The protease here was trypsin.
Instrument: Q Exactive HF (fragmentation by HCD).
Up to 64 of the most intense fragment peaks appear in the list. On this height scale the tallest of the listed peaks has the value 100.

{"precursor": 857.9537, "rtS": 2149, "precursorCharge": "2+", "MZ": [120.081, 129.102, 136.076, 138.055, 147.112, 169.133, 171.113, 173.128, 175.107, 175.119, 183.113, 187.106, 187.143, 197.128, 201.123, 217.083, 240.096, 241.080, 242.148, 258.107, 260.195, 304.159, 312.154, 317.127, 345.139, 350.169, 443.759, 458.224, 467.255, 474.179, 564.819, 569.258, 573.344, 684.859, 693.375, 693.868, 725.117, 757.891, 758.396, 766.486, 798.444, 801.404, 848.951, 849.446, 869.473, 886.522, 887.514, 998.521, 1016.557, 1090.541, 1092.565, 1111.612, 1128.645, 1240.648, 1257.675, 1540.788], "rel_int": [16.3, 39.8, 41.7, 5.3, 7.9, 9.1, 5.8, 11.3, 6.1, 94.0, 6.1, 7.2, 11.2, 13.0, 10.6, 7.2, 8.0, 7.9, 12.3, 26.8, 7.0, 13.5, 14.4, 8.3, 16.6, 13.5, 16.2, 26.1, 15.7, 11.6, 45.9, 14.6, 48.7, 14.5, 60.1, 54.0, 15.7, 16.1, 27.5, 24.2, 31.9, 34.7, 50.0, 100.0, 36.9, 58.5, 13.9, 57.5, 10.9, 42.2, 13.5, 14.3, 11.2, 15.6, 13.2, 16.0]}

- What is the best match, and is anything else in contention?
  1) LSEQELEALELRER [99%]

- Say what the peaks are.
  a2 = 173.128; y1 = 175.119; b2-H2O = 183.113; b2 = 201.123; internal-SE = 217.083; internal-EQ-H2O = 240.096; internal-EQ = 258.107; y2 = 304.159; b3-H2O = 312.154; internal-SEQ = 345.139; y7++ = 443.759; b4 = 458.224; internal-SEQE = 474.179; y9++ = 564.819; b5-H2O = 569.258; y4 = 573.344; y11-NH3++ = 684.859; y11++ = 693.375; y12++ = 757.891; y12++ isotope = 758.396; y6-NH3 = 798.444; y13++ = 801.404; precursor-H2O++ = 848.951; precursor-NH3++ = 849.446; y7-NH3 = 869.473; y7 = 886.522; y8-NH3 = 998.521; y9-NH3 = 1111.612; y9 = 1128.645; y10-NH3 = 1240.648; y10 = 1257.675; b13 = 1540.788

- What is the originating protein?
  RNA-binding protein 5 (RBM5, P52756), residues 684 to 697.